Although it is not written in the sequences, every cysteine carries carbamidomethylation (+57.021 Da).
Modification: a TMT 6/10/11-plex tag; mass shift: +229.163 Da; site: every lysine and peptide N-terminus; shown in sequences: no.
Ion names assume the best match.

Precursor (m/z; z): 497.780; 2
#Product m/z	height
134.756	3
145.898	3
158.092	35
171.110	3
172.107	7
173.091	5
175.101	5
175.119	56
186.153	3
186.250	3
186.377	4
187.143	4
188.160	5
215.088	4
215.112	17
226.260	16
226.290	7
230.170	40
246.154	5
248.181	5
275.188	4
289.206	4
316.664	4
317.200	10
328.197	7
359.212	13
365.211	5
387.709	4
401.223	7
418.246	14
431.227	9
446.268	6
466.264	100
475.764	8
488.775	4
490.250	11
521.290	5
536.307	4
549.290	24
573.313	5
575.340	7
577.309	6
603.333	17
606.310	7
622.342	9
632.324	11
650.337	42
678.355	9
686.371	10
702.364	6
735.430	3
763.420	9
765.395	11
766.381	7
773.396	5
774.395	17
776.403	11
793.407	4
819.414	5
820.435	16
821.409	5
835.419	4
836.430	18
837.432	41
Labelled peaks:
mz,ion
158.09,y1-NH3
175.12,y1
215.11,y2-NH3
230.17,cleaved tag
289.21,a1
317.20,b1
328.20,y3-NH3
418.25,b2
446.27,y4
488.78,p-H2O^2+
521.29,a3
549.29,b3
577.31,y5
622.34,a4
632.32,b4-H2O
650.34,b4
678.36,y6
763.42,b5
820.44,b6
Peptide matches: {"STMTLGR": "secure"}
Mods: only the fixed ones; Molecular formula: C38[13C]4H76N11[15N]O13S; Theoretical neutral mass: 993.5480 Da; Cleavages seen: 6 of 6; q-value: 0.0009; Taxon: Homo sapiens; Precursor neutral mass: 993.545 Da; Order taken from the database: none

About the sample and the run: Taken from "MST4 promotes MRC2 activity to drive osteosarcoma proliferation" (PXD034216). The analysed material came from Homo sapiens. Recorded for this sample: strain: SaOS-2; material: osteosarcoma cells; tmt mix: MST4 overexpression and empty vector control, three replicates each. Peptides were generated by digestion with trypsin. The mass spectrometer used was Orbitrap Fusion, with HCD as the fragmentation method.